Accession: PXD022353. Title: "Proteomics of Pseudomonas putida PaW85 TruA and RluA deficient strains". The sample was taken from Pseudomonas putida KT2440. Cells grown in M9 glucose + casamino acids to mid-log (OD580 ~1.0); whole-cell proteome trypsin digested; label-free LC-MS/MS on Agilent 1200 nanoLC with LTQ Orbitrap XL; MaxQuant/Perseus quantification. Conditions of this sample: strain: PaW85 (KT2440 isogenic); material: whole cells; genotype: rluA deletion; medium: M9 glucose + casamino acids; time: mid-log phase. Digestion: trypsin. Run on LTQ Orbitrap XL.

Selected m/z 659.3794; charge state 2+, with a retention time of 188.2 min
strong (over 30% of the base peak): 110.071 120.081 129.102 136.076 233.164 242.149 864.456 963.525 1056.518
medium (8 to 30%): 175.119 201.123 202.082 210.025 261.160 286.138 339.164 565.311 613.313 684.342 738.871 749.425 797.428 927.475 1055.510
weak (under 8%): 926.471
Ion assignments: 175.119 [y1 +R], 565.311 [y4 +IYN], 749.425 [y6 +AI], 864.456 [y7 +D], 963.525 [y8 +V], 242.149 [b3 +GAL], 286.138 [int VDA], 136.076 [imm(Y)]
First choice: GALIVDAIIYNR
ID confidence: 99%
PTMs: none | Elemental formula: C60H100N16O17 | Species: Pseudomonas putida | Precursor neutral mass: 1316.744 Da | Stretches of unproven order: G1-L3, A7-I8, I9-N11